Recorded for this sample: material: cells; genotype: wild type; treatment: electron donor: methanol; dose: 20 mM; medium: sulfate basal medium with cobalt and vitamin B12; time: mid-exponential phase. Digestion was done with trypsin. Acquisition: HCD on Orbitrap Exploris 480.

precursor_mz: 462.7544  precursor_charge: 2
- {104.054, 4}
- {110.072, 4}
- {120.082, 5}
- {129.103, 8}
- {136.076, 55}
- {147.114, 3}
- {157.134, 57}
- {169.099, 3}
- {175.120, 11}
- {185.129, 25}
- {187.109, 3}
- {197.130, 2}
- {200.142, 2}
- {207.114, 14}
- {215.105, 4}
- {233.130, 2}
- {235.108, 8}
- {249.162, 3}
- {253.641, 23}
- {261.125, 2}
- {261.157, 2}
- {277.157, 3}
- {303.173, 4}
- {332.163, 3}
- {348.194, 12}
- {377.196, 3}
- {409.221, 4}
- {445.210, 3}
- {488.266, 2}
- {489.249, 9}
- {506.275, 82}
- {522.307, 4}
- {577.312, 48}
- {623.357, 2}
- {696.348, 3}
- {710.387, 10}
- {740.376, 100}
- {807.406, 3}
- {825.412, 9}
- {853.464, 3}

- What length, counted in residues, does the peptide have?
  It has 8 residues.

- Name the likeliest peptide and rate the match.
  #1 ALYAPYAR - 99%

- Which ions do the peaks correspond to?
  136.08 imm(Y), 157.13 a2, 169.10 AP internal, 175.12 y1, 185.13 b2, 207.11 YA-CO internal, 233.13 PY-CO internal, 235.11 YA internal, 249.16 LY-CO internal, 253.64 y4²⁺, 261.13 PY internal, 277.16 LY internal, 332.16 YAP internal, 348.19 b3, 409.22 y3, 488.27 y4-H2O, 489.25 y4-NH3, 506.28 y4, 577.31 y5, 740.38 y6, 853.46 y7

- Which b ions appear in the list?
  b2 and b3.